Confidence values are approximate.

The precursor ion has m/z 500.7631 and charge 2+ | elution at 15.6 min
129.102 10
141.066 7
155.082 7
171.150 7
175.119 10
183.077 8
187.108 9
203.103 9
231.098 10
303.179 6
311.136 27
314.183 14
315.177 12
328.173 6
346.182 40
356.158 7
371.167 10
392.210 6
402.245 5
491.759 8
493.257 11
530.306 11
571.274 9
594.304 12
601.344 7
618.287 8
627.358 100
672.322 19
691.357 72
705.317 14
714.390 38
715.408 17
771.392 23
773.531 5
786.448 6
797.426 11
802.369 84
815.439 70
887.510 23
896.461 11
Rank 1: NATSPQVQR (99%)
Modifications: none
Calculated mass: 999.5098 Da
Precursor mass error: +1.9 ppm
Bond coverage: 7 of 8
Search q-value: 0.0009
Protein: Serine/threonine-protein kinase 3 (STK3, Q13188)
Position in protein: 382-390
Species: Homo sapiens
Assigned peaks: 175.12 (y1), 303.18 (y2), 314.18 (y5 2+), 356.16 (b4-H2O), 402.25 (y3), 491.76 (precursor-H2O 2+), 530.31 (y4), 627.36 (y5), 714.39 (y6), 797.43 (y7-H2O), 815.44 (y7)

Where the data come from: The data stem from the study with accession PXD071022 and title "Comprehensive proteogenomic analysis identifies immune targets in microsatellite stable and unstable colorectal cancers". The biological source of the sample is Homo sapiens. Experimental condition: material: primary tumor tissue (colon); clinical group: colorectal adenocarcinoma; extract: HLA class I peptides (W6/32 immunoprecipitation). Measurement was carried out with no protease digestion. Mass spectrometer used: Orbitrap Ascend.